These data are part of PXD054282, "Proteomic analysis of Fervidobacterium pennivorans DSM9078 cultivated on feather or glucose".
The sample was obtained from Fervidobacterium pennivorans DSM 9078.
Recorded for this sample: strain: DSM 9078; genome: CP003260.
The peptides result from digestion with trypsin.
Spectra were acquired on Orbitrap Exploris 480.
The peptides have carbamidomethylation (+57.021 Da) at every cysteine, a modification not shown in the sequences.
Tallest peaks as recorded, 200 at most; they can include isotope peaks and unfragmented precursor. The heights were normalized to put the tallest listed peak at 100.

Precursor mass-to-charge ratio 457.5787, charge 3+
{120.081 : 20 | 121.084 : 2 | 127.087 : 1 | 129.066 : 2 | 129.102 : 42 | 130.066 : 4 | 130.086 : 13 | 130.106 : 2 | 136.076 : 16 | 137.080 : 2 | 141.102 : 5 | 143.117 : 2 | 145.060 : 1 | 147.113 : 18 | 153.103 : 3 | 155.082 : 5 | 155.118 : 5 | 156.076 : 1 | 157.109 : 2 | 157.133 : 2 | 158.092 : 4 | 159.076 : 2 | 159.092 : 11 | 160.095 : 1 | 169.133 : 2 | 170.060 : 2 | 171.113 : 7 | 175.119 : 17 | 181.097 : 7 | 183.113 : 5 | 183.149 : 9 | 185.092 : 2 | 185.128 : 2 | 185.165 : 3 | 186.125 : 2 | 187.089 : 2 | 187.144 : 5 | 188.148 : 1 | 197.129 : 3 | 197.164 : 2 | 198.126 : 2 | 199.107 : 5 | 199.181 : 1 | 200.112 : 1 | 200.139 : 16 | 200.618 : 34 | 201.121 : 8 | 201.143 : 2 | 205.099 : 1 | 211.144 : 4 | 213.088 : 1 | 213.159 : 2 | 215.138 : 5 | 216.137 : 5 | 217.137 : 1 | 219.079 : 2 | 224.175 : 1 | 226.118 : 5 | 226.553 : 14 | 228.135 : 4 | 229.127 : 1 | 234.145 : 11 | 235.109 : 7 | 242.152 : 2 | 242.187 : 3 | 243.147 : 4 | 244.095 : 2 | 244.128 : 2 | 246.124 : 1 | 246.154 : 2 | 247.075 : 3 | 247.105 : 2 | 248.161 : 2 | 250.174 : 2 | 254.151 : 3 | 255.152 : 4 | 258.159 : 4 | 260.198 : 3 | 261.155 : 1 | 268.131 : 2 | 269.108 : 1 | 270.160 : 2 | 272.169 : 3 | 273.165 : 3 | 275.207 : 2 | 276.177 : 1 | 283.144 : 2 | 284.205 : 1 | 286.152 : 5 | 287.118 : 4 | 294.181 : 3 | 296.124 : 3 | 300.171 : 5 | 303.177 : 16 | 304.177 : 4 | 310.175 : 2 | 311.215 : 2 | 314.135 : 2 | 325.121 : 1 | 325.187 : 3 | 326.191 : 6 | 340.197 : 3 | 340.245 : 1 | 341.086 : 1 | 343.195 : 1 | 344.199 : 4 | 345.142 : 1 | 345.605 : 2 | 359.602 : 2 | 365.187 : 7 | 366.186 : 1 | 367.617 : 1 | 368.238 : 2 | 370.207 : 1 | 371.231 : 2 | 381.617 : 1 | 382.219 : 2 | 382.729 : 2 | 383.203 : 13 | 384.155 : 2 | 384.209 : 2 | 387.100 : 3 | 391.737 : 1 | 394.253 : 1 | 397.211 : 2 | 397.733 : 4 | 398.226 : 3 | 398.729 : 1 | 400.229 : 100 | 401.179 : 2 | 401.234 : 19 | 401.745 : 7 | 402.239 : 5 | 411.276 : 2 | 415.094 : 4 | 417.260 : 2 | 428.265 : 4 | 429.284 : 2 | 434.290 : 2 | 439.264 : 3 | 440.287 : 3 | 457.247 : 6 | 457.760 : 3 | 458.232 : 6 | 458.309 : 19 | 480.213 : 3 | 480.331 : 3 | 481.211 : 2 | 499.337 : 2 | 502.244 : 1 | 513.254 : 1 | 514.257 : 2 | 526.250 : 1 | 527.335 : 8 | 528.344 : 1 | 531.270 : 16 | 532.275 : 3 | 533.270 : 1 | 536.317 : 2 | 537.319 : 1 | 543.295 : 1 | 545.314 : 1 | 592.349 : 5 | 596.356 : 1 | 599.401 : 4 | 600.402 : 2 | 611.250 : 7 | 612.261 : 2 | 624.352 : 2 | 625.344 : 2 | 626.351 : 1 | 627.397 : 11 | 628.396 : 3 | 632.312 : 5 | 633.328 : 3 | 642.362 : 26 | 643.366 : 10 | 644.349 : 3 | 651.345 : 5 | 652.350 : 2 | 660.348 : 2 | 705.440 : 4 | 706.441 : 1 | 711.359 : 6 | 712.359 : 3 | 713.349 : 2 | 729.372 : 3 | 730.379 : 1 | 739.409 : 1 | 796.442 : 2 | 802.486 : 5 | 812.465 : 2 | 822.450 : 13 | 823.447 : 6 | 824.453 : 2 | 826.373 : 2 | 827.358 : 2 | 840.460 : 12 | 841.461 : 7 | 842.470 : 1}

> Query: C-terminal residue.
Arginine, written R.

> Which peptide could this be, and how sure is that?
KLWVDPTMPGAR
Probability: 99%
Other candidates: none in contention

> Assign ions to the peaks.
400.229 y4
200.618 y4++
642.362 b5
401.234 y4 isotope
175.119 y1
531.270 y5
303.177 y3
383.203 y4-NH3
822.450 b7-H2O
840.460 b7
159.092 imm(W)
643.366 b5 isotope
527.335 b4
201.121 y4++ isotope
171.113 int(PT-CO)
181.097 int(PT-H2O)
841.461 b7 isotope
365.187 y7++
823.447 b7-H2O isotope
711.359 y7-H2O
199.107 int(PT)
632.312 y6
226.118 int(PGA)
286.152 y3-NH3
155.082 int(PG)
300.171 int(LW)
402.239 y4 2nd isotope
428.265 b3
158.092 y1-NH3
729.372 y7
532.275 y5 isotope
242.187 b2
296.124 int(DPT-H2O)
712.359 y7-H2O isotope
624.352 b5-H2O
185.092 int(DP-CO)
129.066 int(GA)
401.179 int(WVD)
824.453 b7-H2O 2nd isotope
812.465 a7
314.135 int(DPT)
499.337 a4
157.109 y1-H2O
384.209 y4-NH3 isotope
246.154 y2
382.219 y4-H2O
224.175 b2-H2O
739.409 b6
229.127 y2-NH3
730.379 y7 isotope
213.088 int(DP)
842.470 b7 2nd isotope
127.087 int(PG-CO)
200.112 int(PT) isotope
370.207 b6++
160.095 imm(W) isotope

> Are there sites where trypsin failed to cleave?
Cleavage was missed after K1, for a total of 1.

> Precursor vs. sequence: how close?
Using the theoretical m/z of 457.5798, one obtains an error of -2.5 ppm.

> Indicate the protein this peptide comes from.
Phenylalanine--tRNA ligase alpha subunit (pheS, H9UCV2), residues 97 to 108.